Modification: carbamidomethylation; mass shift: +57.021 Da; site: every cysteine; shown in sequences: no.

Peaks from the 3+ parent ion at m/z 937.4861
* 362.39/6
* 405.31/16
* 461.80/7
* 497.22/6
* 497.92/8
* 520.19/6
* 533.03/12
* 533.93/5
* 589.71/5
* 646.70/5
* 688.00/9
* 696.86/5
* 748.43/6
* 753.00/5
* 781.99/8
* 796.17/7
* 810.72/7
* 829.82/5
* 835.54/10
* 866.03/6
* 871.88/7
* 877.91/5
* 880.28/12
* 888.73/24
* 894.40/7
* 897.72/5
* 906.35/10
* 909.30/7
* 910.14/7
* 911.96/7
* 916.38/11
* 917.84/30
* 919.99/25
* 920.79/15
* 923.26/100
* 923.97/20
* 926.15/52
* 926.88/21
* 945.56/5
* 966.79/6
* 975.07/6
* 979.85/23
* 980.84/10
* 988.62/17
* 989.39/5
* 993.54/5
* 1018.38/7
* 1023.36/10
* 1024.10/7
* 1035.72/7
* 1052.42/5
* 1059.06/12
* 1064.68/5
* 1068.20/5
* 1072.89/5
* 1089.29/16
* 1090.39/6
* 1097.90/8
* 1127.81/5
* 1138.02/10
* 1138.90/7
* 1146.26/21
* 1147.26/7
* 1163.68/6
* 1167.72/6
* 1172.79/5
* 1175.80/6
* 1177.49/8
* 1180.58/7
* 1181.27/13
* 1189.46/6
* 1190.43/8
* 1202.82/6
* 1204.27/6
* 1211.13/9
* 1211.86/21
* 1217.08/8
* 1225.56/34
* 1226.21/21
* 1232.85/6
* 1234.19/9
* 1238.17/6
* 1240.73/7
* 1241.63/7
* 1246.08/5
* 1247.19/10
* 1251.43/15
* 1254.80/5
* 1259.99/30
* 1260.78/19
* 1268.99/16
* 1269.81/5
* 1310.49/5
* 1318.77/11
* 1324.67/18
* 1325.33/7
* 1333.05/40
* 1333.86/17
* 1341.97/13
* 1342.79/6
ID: [Carbamyl]-MRINHNIAALNTLNRLSSNNSASQK, probability 0.55; alternatively something else, probability 0.45
Ion assignments: b6++ 405.31, y5 520.19, b9++ 533.03, b12-H2O++ 688.00, b12++ 696.86, y7 748.43, y8 835.54, b15++ 888.73, b17++ 988.62, b8 993.54, b9 1064.68, b19++ 1089.29, b20++ 1146.26, b10 1177.49, b22++ 1225.56, y23++ 1240.73, b23++ 1268.99, y24++ 1318.77, b24++ 1333.05

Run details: The sample was taken from Bacillus subtilis subsp. subtilis str. 168. Sample conditions: strain: 168 trp+; material: cells; extract: Lys-C digest; method: LTQ Orbitrap Elite, CID. These are CID spectra. The fragment scans are low resolution (about ±0.5 m/z).